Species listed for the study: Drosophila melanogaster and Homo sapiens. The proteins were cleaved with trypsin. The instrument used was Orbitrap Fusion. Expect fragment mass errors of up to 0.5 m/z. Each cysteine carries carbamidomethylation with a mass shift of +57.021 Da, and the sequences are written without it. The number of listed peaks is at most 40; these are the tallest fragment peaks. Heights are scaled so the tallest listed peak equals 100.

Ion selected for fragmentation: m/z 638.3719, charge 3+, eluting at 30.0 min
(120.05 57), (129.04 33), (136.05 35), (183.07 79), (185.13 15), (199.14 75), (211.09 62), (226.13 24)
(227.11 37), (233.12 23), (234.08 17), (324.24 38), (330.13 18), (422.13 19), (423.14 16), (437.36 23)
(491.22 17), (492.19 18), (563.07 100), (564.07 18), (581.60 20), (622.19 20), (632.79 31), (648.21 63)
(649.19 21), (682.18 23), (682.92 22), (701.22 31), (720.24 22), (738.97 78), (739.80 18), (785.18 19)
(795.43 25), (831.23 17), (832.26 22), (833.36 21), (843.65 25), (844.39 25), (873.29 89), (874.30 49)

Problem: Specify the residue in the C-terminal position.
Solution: That is lysine (K).

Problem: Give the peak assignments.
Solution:
m/z 422.13: y4
m/z 648.21: y6
m/z 873.29: y8
m/z 738.97: y13++
m/z 795.43: y14++
m/z 844.39: y15++
m/z 563.07: y15+++
m/z 227.11: b2
m/z 324.24: b3
m/z 129.04: y1-H2O
m/z 199.14: a2
m/z 437.36: b4 or y8++
m/z 682.18: b12++ or y12++
m/z 136.05: imm. Y
m/z 649.19: y6 13C
m/z 874.30: y8 13C

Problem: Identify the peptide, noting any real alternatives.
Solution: LLPLLVDYIPKPETSSK
Match probability: 99%

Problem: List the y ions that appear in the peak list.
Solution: y4, y6, y8, y13, y14 and y15.

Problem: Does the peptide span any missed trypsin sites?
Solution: No missed cleavages.